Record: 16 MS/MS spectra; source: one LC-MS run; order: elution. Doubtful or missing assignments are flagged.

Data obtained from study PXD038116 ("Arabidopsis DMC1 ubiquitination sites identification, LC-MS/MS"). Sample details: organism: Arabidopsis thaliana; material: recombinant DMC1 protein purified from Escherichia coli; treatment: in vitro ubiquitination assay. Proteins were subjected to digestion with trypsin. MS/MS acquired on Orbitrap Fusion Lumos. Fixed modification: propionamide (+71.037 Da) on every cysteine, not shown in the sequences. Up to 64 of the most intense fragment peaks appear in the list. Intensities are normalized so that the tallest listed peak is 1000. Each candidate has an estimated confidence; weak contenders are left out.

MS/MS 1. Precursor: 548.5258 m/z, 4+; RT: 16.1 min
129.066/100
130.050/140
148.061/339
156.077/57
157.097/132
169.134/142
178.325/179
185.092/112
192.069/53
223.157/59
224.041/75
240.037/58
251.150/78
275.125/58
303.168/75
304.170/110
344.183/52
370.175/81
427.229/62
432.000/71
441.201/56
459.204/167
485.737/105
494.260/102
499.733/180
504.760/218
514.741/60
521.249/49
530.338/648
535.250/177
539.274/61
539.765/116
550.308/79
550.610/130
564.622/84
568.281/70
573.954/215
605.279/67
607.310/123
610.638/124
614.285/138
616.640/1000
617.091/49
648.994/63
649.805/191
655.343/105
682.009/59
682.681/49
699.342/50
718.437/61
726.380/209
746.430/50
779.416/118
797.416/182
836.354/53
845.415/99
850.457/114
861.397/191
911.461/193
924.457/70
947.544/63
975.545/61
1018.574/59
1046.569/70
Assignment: GAAGGHTATHHASAAPARPQPVE
Certainty: fairly confident
Modifications: none
Order taken from the database: G1-A2, A3-H10, S13-A14, P16-P19
Peak assignments: 129.07 [b2] | 130.05 [y1-H2O] | 148.06 [y1] | 344.18 [y3] | 499.73 [b11++] | 535.25 [b12++] | 550.31 [internal PARPQ] | 573.95 [b19+++] | 605.28 [b8-H2O] | 614.29 [b14++] | 616.64 [b20+++] | 648.99 [b21+++] | 649.81 [b15++] | 682.01 [b22+++] | 861.40 [b10] | 924.46 [b20++]

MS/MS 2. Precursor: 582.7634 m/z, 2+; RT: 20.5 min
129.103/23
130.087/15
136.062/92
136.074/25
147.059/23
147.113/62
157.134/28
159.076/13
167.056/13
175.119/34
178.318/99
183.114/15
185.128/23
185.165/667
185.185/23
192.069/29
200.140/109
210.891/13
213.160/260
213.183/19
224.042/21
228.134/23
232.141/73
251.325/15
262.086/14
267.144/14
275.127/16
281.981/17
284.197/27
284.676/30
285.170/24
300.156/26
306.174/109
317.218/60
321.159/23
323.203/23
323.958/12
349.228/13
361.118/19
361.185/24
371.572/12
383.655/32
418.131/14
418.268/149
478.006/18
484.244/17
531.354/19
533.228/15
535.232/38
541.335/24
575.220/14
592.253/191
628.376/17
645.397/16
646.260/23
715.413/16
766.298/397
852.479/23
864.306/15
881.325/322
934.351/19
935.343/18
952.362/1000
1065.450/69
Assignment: VIADCGCEGR
Certainty: confident
Modifications: only the fixed ones
Order taken from the database: none
Peak assignments: 157.13 [internal IA-CO] | 175.12 [y1] | 185.13 [internal IA] | 185.17 [a2] | 213.16 [b2] | 232.14 [y2] | 284.20 [b3] | 300.16 [internal IAD] | 361.12 [internal ADC] | 361.19 [y3] | 383.66 [y6++] | 533.23 [y9++] | 535.23 [y4] | 575.22 [y5-NH3] | 592.25 [y5] | 766.30 [y6] | 864.31 [y7-NH3] | 881.33 [y7] | 934.35 [y8-H2O] | 935.34 [y8-NH3] | 952.36 [y8] | 1065.45 [y9]

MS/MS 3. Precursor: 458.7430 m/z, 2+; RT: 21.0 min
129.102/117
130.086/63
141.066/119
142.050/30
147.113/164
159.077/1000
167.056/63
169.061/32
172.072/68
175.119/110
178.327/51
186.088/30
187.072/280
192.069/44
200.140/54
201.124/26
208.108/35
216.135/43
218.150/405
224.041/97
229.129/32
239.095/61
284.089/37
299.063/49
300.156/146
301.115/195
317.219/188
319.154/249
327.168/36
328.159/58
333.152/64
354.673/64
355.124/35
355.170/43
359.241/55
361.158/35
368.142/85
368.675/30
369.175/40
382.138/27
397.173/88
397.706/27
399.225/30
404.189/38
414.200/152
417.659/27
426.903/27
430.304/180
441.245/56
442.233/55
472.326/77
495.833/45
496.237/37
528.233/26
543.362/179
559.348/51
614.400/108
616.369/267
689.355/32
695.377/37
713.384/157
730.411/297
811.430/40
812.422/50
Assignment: DANGELVAK
Certainty: confident
Modifications: none
Order taken from the database: D1-A2
Peak assignments: 129.10 [y1-H2O] | 130.09 [y1-NH3] | 147.11 [y1] | 159.08 [a2] | 169.06 [b2-H2O] | 172.07 [internal NG] | 186.09 [internal AN] | 187.07 [b2] | 200.14 [y2-H2O] | 201.12 [y2-NH3] | 218.15 [y2] | 284.09 [b3-NH3] | 300.16 [internal GEL] | 301.12 [b3] | 317.22 [y3] | 399.23 [internal GELV] | 414.20 [internal NGEL] | 430.30 [y4] | 559.35 [y5] | 616.37 [y6] | 713.38 [y7-NH3] | 730.41 [y7]

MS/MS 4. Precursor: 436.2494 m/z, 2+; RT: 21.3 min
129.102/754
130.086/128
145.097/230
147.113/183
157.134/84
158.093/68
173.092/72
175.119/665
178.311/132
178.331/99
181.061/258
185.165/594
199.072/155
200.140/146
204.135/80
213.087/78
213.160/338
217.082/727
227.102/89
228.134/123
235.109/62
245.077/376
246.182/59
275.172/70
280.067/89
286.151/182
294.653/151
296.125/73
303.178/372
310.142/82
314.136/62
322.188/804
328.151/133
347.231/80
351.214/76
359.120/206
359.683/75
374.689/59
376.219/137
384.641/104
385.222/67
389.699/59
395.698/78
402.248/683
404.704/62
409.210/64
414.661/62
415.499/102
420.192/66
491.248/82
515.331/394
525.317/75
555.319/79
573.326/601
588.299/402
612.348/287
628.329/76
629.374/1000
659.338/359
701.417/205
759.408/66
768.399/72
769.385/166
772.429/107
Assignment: VLAPDTAGK
Certainty: confident
Modifications: none
Order taken from the database: V1-L2
Peak assignments: 129.10 [y1-H2O] | 130.09 [y1-NH3] | 147.11 [y1] | 185.17 [a2] | 204.14 [y2] | 213.16 [b2] | 275.17 [y3] | 294.65 [y6++] | 376.22 [y4] | 491.25 [y5] | 588.30 [y6] | 659.34 [y7]

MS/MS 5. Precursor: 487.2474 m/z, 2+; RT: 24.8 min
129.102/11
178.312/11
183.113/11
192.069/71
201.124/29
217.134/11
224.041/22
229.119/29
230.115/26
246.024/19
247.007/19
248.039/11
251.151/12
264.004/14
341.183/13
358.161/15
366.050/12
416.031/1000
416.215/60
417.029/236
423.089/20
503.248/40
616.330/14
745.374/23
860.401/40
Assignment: LDEISPGDK
Certainty: fairly confident
Modifications: none
Order taken from the database: P6-K9
Peak assignments: 129.10 [y1-H2O] | 201.12 [a2] | 229.12 [b2] | 358.16 [b3] | 416.22 [y4] | 503.25 [y5] | 616.33 [y6] | 745.37 [y7] | 860.40 [y8]

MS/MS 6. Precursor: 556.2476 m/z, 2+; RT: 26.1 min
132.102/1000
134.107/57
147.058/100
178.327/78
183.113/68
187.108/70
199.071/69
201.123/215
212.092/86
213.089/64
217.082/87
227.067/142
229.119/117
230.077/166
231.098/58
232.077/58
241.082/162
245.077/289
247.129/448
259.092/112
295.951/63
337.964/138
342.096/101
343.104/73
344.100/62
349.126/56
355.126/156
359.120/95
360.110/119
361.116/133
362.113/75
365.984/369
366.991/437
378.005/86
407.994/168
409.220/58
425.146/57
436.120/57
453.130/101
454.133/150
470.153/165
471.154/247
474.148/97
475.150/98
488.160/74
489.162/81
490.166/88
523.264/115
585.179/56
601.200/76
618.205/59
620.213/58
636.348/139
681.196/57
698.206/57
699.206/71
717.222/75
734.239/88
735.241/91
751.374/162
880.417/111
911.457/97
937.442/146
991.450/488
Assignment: CGEDLNYAR
Certainty: fairly confident
Modifications: only the fixed ones
Order taken from the database: Y7-R9
Peak assignments: 147.06 [a1] | 232.08 [b2] | 343.10 [b3-H2O] | 361.12 [b3] | 409.22 [y3] | 523.26 [y4] | 636.35 [y5] | 751.37 [y6] | 880.42 [y7] | 937.44 [y8]

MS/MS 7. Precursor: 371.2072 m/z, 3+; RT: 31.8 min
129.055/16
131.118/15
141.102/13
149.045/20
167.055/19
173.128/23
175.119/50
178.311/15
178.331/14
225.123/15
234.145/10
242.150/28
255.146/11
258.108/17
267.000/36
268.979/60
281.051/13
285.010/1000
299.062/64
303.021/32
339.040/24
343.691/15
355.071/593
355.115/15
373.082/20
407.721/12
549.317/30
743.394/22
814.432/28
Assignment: LSPAGHNFLR
Certainty: fairly confident
Modifications: none
Order taken from the database: L1-P3, N7-L9
Peak assignments: 173.13 [a2] | 175.12 [y1] | 343.69 [y5++] | 407.72 [y7++] | 549.32 [y4] | 743.39 [y6] | 814.43 [y7]

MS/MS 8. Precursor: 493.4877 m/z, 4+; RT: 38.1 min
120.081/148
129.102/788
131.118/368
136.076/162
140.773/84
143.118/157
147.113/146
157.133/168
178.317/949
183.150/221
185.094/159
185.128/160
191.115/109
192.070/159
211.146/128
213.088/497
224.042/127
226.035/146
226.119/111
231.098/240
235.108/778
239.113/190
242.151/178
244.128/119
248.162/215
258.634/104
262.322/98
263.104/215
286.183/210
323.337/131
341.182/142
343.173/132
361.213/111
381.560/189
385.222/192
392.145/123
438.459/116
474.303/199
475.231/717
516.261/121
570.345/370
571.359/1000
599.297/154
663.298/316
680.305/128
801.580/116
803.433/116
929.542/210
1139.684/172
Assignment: LQEAGIHTCNGLM(ox)MHTK
Certainty: fairly confident
Modifications: oxidation on M13
Order taken from the database: L1-Q2, E3-I6, H7-L12
Peak assignments: 129.10 [y1-H2O] | 147.11 [y1] | 242.15 [b2] | 248.16 [y2] | 258.63 [y4++] | 385.22 [y3] | 516.26 [y4] | 599.30 [y5-CH4SO] | 663.30 [y5] | 680.31 [y11++]

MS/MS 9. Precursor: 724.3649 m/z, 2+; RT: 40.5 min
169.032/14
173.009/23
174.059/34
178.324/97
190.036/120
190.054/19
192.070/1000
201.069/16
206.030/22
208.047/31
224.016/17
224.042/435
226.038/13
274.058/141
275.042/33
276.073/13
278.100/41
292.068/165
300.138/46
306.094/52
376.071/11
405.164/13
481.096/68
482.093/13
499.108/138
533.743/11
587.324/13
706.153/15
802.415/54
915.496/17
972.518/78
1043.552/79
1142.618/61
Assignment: MCVAGLNTANVQR
Certainty: fairly confident
Modifications: only the fixed ones
Order taken from the database: M1-C2, N7-T8, A9-R13
Peak assignments: 278.10 [a2] | 306.09 [b2] | 405.16 [b3] | 587.32 [y5] | 802.42 [y7] | 915.50 [y8] | 972.52 [y9] | 1043.55 [y10] | 1142.62 [y11]

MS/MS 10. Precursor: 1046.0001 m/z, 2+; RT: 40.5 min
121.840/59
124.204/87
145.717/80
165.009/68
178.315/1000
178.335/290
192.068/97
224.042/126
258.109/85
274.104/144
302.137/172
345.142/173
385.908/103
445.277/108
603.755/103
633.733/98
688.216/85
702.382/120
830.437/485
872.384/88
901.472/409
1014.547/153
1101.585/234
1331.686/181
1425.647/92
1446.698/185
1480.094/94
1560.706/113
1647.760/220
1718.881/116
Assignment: VSDAASNDTESLAGAEQAAGVK
Certainty: fairly confident
Modifications: none
Order taken from the database: V1-D3, S6-N7, T9-E10, G14-A15, E16-Q17, A18-K22
Peak assignments: 258.11 [internal EQ] | 274.10 [internal SDA] | 302.14 [b3] | 345.14 [internal SDAA] | 445.28 [y5] | 702.38 [y7] | 830.44 [y9] | 901.47 [y10] | 1014.55 [y11] | 1101.59 [y12] | 1331.69 [y14] | 1446.70 [y15] | 1647.76 [y17]

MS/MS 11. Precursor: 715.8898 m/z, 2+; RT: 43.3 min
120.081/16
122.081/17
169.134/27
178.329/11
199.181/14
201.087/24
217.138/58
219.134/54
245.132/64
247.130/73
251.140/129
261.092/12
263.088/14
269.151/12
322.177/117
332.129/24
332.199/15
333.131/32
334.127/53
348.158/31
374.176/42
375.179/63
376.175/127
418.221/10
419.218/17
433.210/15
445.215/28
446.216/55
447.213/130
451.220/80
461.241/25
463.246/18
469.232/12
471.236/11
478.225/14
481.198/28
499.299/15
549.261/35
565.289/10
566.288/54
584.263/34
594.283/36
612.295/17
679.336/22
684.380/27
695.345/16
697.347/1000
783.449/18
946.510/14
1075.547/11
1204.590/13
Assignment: LLEEYVGQPQVR
Certainty: fairly confident
Modifications: none
Order taken from the database: G7-Q8, P9-R12
Peak assignments: 199.18 [a2] | 499.30 [y4] | 594.28 [y10-NH3++] | 684.38 [y6] | 783.45 [y7] | 946.51 [y8] | 1075.55 [y9] | 1204.59 [y10]

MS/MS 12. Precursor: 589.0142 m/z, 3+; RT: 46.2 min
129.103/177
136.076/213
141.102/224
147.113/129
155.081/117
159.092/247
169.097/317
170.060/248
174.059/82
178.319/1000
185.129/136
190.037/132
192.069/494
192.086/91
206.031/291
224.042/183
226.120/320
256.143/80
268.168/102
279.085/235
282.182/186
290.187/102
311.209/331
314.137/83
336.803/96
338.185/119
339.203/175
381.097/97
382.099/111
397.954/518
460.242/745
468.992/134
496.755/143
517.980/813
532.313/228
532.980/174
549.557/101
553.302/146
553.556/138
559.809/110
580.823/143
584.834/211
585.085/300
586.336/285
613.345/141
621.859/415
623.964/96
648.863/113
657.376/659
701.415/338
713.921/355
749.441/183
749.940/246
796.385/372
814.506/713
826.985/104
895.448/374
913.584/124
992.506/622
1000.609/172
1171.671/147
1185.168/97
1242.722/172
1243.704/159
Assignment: LGPALAAGNSVILKPSEK
Certainty: confident
Modifications: none
Order taken from the database: L1-G2, G8-N9, L13-K14, P15-E17
Peak assignments: 129.10 [y1-H2O] | 147.11 [y1] | 226.12 [internal GPA] | 268.17 [b3] | 282.18 [internal PAL] | 311.21 [a4] | 314.14 [internal PSE] | 339.20 [b4] | 460.24 [y4] | 532.31 [y16+++] | 586.34 [y11++] | 613.35 [y12-NH3++] | 621.86 [y12++] | 648.86 [y13-NH3++] | 657.38 [y13++] | 701.42 [y6] | 713.92 [y14++] | 749.44 [y15++] | 749.94 [y15++ iso1] | 814.51 [y7] | 913.58 [y8] | 1000.61 [y9] | 1171.67 [y11] | 1242.72 [y12]

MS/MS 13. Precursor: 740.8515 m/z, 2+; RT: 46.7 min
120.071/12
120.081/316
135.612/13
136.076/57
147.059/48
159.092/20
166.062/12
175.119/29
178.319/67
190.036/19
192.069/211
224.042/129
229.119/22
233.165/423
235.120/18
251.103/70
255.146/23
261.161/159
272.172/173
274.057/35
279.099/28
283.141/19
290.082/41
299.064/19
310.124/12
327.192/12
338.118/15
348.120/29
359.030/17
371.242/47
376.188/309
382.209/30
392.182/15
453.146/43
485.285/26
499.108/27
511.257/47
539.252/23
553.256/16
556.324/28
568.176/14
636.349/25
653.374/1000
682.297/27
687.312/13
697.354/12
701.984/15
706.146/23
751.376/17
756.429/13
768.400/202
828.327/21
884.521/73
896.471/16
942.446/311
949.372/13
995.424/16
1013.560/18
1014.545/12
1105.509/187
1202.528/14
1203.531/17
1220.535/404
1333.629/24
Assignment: FLDYCDPANVPR
Certainty: confident
Modifications: only the fixed ones
Order taken from the database: none
Peak assignments: 120.08 [Imm-F] | 136.08 [Imm-Y] | 175.12 [y1] | 229.12 [internal LD] | 233.17 [a2] | 251.10 [internal DY-CO] | 255.15 [y2-NH3] | 261.16 [b2] | 272.17 [y2] | 279.10 [internal DY] | 283.14 [internal PAN] | 290.08 [internal CD] | 310.12 [internal YC-CO] | 327.19 [y6++] | 338.12 [internal YC] | 371.24 [y3] | 376.19 [b3] | 382.21 [internal PANV] | 392.18 [internal LDY] | 453.15 [internal DYC] | 485.29 [y4] | 511.26 [a4] | 539.25 [b4] | 553.26 [y9++] | 556.32 [y5] | 568.18 [internal DYCD] | 636.35 [y6-NH3] | 653.37 [y6] | 751.38 [y7-NH3] | 768.40 [y7] | 828.33 [b6] | 942.45 [y8] | 1105.51 [y9] | 1202.53 [y10-H2O] | 1203.53 [y10-H2O iso1] | 1220.54 [y10] | 1333.63 [y11]

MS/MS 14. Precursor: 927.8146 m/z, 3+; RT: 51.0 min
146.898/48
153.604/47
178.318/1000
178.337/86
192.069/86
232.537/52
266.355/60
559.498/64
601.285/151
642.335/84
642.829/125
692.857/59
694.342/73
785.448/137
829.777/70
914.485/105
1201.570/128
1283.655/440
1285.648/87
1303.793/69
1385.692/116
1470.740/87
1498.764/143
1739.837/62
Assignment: LGNTRPCTTADLALPGSQEPAEVTLR
Certainty: tentative
Peak assignments: 601.29 [b11++] | 642.34 [y12++] | 785.45 [y7] | 914.49 [y8] | 1201.57 [b11] | 1283.66 [y12] | 1385.69 [b13] | 1498.76 [b14]

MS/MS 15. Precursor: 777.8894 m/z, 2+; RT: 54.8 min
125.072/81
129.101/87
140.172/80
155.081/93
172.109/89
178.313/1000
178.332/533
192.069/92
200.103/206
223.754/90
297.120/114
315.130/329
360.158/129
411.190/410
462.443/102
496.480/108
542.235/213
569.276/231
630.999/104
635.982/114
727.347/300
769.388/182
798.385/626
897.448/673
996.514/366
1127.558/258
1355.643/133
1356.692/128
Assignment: QADLMVVAGTCFTK
Certainty: confident
Modifications: only the fixed ones
Order taken from the database: Q1-A2, G9-T10, C11-K14
Peak assignments: 129.10 [y1-H2O] | 172.11 [a2] | 200.10 [b2] | 297.12 [b3-H2O] | 315.13 [b3] | 360.16 [internal DLM] | 411.19 [b4-NH3] | 542.24 [b5-NH3] | 569.28 [y4] | 727.35 [y6] | 798.39 [y7] | 897.45 [y8] | 996.51 [y9] | 1127.56 [y10]

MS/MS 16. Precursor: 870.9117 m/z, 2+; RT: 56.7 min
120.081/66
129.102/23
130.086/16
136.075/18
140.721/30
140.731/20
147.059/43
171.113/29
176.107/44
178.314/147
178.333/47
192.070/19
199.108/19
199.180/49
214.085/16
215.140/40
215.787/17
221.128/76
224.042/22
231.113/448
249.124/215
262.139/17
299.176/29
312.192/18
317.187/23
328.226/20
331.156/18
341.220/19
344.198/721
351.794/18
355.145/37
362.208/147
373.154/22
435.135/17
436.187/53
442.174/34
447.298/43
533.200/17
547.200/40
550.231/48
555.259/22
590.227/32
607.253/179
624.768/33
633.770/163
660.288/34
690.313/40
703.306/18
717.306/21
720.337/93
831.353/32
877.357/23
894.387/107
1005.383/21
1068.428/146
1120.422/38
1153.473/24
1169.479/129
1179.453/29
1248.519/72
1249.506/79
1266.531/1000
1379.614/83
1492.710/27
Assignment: FTLLPTCCLGNCDK
Certainty: confident
Modifications: only the fixed ones
Order taken from the database: F1-T2, D13-K14
Peak assignments: 120.08 [Imm-F] | 129.10 [y1-H2O] | 130.09 [y1-NH3] | 171.11 [internal LG] | 199.11 [internal PT] | 215.14 [internal TL] | 221.13 [a2] | 231.11 [b2-H2O] | 249.12 [b2] | 262.14 [y2] | 312.19 [internal LPT] | 328.23 [internal TLL] | 344.20 [b3-H2O] | 355.15 [internal PTC-H2O] | 362.21 [b3] | 373.15 [internal PTC] | 436.19 [y3] | 533.20 [y4-NH3] | 547.20 [internal PTCC] | 550.23 [y4] | 590.23 [y5-NH3] | 607.25 [y5] | 624.77 [y10-H2O++] | 633.77 [y10++] | 660.29 [internal PTCCL] | 690.31 [y11++] | 703.31 [y6-NH3] | 717.31 [internal PTCCLG] | 720.34 [y6] | 877.36 [y7-NH3] | 894.39 [y7] | 1068.43 [y8] | 1169.48 [y9] | 1248.52 [y10-H2O] | 1249.51 [y10-NH3] | 1266.53 [y10] | 1379.61 [y11] | 1492.71 [y12]